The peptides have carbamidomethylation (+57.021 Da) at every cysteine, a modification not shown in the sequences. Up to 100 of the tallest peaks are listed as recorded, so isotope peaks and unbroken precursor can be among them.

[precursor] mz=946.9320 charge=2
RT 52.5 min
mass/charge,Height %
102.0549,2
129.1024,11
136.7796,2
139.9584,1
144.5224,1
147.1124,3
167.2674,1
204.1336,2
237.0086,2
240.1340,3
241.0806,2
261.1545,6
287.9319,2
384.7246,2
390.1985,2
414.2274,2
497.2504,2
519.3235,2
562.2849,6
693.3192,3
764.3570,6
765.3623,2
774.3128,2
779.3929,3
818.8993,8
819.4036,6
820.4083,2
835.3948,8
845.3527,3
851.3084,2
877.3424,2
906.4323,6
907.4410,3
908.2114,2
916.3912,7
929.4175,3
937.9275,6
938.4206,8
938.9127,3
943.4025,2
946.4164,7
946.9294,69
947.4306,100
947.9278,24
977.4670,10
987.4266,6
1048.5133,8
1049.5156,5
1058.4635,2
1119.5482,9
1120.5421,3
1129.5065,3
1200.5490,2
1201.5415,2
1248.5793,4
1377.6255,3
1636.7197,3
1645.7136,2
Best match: KEEEEEAAAAAAMATEGGK
Assignment confidence: 0.99
PTMs: none
Calculated mass: 1891.8469 Da
Bond coverage: 14 of 18
Protein's organism: Homo sapiens
Neutral mass: 1891.849 Da
Fragment ions: 147.1124: y1 | 204.1336: y2 | 261.1545: y3 | 390.1985: y4 | 562.2849: y6 | 693.3192: y7 | 764.3570: y8 | 835.3948: y9 | 906.4323: y10 | 977.4670: y11 | 1048.5133: y12 | 1119.5482: y13 | 1248.5793: y14 | 1377.6255: y15 | 774.3128: b6 | 845.3527: b7 | 916.3912: b8 | 987.4266: b9 | 1058.4635: b10 | 1129.5065: b11 | 1200.5490: b12 | 129.1024: y1-H2O | 240.1340: b2-H2O | 937.9275: p-H2O²⁺ | 938.4206: p-NH3²⁺ | 946.9294: p²⁺ | 102.0549: imm E | 765.3623: y8 M+1 | 907.4410: y10 M+1 | 947.4306: p²⁺ M+1 | 947.9278: p²⁺ M+2 | 1049.5156: y12 M+1 | 1120.5421: y13 M+1

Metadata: Sample organism: Homo sapiens. Sample details: method: Q Exactive, LC-MS/MS. The proteins were cleaved with trypsin. Fragmentation technique: HCD.